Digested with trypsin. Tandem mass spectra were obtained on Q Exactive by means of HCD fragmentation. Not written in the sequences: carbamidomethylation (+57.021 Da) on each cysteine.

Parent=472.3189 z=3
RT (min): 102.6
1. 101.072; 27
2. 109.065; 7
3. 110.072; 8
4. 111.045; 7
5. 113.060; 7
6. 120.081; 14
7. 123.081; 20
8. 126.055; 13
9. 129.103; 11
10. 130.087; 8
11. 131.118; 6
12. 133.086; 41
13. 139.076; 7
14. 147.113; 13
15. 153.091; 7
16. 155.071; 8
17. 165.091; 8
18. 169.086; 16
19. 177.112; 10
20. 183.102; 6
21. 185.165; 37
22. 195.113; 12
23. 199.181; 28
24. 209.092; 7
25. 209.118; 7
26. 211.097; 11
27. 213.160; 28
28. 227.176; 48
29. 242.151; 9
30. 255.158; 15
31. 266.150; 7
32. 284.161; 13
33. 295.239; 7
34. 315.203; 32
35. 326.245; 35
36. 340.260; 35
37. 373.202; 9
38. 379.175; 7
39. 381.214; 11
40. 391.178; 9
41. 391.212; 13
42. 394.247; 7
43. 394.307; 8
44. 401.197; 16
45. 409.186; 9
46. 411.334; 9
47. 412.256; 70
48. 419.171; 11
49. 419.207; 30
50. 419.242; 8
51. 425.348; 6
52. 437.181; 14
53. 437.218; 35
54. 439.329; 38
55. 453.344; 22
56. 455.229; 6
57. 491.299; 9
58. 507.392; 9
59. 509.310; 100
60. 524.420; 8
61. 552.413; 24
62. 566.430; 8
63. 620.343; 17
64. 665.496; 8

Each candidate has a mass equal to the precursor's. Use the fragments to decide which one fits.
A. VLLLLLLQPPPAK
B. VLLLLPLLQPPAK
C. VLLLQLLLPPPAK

VLLLLLLQPPPAK, option A.

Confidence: 99%
Fragment annotation:
| m/z | ion |
|---|---|
| 101.072 | Q immonium |
| 129.103 | y1-H2O |
| 130.087 | y1-NH3 |
| 147.113 | y1 |
| 185.165 | a2 |
| 213.160 | b2 |
| 255.158 | y5 2+ |
| 266.150 | int. PPA |
| 315.203 | y3 |
| 326.245 | b3 |
| 340.260 | int. LLL |
| 394.247 | y4-H2O |
| 411.334 | a4 |
| 412.256 | y4 |
| 439.329 | b4 |
| 453.344 | int. LLLL |
| 509.310 | y5 |
| 524.420 | a5 |
| 552.413 | b5 |
| 620.343 | y6-NH3 |
| 665.496 | b6 |